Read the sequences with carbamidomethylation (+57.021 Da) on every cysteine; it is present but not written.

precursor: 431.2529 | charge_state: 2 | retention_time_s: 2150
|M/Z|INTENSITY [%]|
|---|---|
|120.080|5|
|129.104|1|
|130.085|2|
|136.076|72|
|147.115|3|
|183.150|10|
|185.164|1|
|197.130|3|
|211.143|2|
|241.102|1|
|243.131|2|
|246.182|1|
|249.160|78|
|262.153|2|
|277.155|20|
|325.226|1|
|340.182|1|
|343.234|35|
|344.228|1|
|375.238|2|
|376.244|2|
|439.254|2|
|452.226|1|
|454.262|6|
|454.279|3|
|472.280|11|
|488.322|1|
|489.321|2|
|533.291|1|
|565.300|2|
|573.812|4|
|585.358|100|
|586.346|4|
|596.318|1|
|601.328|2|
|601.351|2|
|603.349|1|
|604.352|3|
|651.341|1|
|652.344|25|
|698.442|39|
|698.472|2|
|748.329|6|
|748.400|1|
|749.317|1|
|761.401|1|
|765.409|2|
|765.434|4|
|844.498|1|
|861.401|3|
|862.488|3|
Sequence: YLIEPVK
P(correct): 0.99
Runners-up: none
Modified residues: none
Molecular formula: C42H68N8O11
Calculated monoisotopic mass: 860.5008 Da
Matched intensity: 77%
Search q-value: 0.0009
Ions assigned:
- y1, 147.115
- y2, 246.182
- y3, 343.234
- y4, 472.280
- y5, 585.358
- y6, 698.442
- b2, 277.155
- y1-NH3, 130.085
- y3-H2O, 325.226
- y4-H2O, 454.262
- a2, 249.160
- internal PV, 197.130
- internal IEPV, 439.254
- imm Y, 136.076

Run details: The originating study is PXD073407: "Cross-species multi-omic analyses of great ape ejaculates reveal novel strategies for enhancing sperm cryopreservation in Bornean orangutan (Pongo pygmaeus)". Species listed for the study: Pan troglodytes and Pongo pygmaeus. Sample details: material: seminal plasma. Digestion of the proteins employed trypsin. Measurements were performed with Orbitrap Fusion as the instrument.